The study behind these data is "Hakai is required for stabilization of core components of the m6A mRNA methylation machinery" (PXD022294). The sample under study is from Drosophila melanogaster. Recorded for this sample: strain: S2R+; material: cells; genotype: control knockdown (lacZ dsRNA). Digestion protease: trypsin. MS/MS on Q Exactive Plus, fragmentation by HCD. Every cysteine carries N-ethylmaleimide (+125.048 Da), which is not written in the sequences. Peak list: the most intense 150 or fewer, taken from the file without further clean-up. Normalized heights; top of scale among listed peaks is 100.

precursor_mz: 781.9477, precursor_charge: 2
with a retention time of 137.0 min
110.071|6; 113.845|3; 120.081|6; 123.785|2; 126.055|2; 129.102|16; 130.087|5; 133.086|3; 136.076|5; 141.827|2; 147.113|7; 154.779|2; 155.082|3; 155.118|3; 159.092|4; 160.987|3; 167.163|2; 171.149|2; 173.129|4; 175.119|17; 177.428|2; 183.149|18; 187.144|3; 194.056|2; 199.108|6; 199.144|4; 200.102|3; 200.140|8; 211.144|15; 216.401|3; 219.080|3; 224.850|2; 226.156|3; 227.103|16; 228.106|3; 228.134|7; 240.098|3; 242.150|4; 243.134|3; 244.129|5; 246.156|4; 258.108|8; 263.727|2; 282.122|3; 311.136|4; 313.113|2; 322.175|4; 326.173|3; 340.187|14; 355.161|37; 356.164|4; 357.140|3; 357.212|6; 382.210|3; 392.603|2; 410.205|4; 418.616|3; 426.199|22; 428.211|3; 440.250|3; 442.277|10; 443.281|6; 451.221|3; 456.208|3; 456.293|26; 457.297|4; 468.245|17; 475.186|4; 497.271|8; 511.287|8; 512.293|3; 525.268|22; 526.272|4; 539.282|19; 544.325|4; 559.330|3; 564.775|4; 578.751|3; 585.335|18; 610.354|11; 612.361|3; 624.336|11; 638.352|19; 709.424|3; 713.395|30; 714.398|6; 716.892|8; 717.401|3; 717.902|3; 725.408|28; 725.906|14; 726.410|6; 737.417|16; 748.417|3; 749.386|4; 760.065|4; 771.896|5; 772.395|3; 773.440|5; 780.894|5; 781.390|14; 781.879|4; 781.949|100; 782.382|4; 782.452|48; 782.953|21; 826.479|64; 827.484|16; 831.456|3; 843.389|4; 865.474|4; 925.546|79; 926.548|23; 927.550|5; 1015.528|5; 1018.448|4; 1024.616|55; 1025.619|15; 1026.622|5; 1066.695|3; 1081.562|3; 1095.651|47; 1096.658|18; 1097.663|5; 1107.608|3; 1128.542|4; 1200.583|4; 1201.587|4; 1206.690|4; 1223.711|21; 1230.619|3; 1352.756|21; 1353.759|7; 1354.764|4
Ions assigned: internal VV-CO = 171.149 | y1 = 175.119 | a2 = 183.149 | internal PE-CO = 199.108 | internal VV = 199.144 | internal QA = 200.102 | b2 = 211.144 | internal PE = 227.103 | internal PE 13C = 228.106 | internal EQ-H2O = 240.098 | internal LQ = 242.150 | y2 = 246.156 | internal EQ = 258.108 | b3-H2O = 322.175 | b3 = 340.187 | internal PEQ = 355.161 | internal PEQ 13C = 356.164 | internal PEQA = 426.199 | a4 = 440.250 | b4-NH3 = 451.221 | y4 = 456.293 | y4 13C = 457.297 | b4 = 468.245 | a5 = 511.287 | a5 13C = 512.293 | internal PEQAV = 525.268 | internal PEQAV 13C = 526.272 | b5 = 539.282 | y5 = 585.335 | a6 = 610.354 | y11 2+ = 612.361 | internal PEQAVV = 624.336 | b6 = 638.352 | a7 = 709.424 | y6 = 713.395 | y6 13C = 714.398 | y13-NH3 2+ = 716.892 | y13 2+ = 725.408 | y13 2+ 13C = 725.906 | y13 2+ 13C2 = 726.410 | b7 = 737.417 | p-NH3 2+ = 773.440 | p 2+ = 781.949 | p 2+ 13C = 782.452 | p 2+ 13C2 = 782.953 | y7 = 826.479 | y7 13C = 827.484 | y8 = 925.546 | y8 13C = 926.548 | y8 13C2 = 927.550 | y9 = 1024.616 | y9 13C = 1025.619 | y9 13C2 = 1026.622 | y10 = 1095.651 | y10 13C = 1096.658 | y10 13C2 = 1097.663 | b10 = 1107.608 | y11-NH3 = 1206.690 | y11 = 1223.711 | y12 = 1352.756 | y12 13C = 1353.759 | y12 13C2 = 1354.764
Peptide: LPEQAVVLQEPIAR
P(correct): 0.99
PTMs: none; Chemical formula: C70H119N19O21; Bond coverage: 12 of 13; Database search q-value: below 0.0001; From protein: THO complex subunit 2 (tho2, E2QCS8); Residues: 424-437; Residues whose order the peaks leave open: P11-I12